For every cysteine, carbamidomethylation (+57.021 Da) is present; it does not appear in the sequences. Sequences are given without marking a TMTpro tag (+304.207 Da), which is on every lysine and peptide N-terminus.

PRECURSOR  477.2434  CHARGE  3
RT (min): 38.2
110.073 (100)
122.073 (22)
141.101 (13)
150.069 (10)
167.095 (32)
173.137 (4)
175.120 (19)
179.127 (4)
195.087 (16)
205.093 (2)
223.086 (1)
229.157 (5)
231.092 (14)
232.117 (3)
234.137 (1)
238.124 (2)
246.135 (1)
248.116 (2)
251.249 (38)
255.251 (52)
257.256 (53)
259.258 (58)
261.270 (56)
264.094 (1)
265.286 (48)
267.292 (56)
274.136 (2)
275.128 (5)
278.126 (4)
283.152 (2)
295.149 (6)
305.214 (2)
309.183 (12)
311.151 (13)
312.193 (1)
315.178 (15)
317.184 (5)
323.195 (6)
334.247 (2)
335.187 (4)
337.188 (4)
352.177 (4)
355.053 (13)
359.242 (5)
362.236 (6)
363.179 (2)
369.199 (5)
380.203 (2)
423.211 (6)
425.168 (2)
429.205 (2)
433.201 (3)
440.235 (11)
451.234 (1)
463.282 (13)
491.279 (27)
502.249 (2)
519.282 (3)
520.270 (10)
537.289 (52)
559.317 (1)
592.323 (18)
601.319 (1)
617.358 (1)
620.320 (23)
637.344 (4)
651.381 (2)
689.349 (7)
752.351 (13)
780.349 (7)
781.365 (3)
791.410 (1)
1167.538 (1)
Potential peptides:
1) GEECIPAGHR (99%)
Modifications: only the fixed ones
Molecular formula: C53[13C]7H97N17[15N]2O19S
Calculated monoisotopic mass: 1428.7104 Da
Backbone bonds with an ion: 8 of 9
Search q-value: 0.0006
Precursor neutral mass: 1428.708 Da
Fragment annotation:
imm. H 110.073
y1 175.120
y2-NH3 295.149
intact tag 305.214
b1 362.236
PAGH internal 363.179
y3 369.199
y4-NH3 423.211
y4 440.235
a2 463.282
b2 491.279
y5 537.289
a3 592.323
b3 620.320
a4 752.351
b4 780.349

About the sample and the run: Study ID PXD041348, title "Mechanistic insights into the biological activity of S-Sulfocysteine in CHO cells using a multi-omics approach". The sample under study is from Cricetulus griseus. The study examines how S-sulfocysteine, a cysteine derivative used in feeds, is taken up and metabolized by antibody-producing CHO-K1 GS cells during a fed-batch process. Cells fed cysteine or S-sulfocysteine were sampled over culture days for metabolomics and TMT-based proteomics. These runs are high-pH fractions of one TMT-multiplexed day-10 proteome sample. Cell pellets lysed in RIPA, reduced/alkylated, on-bead trypsin digestion (KingFisher), TMTpro 16plex labeling, mixed, high-pH reversed-phase fractionation; nanoLC on Aurora C18 column with timsTOF Pro in DDA-PASEF positive mode. Experimental condition: run type: fraction series; strain: CHO-K1 GS; material: cells; extract: tryptic peptides, high pH reversed-phase fraction; fraction: fraction 1. Protein digestion was performed with trypsin. Recorded on timsTOF Pro.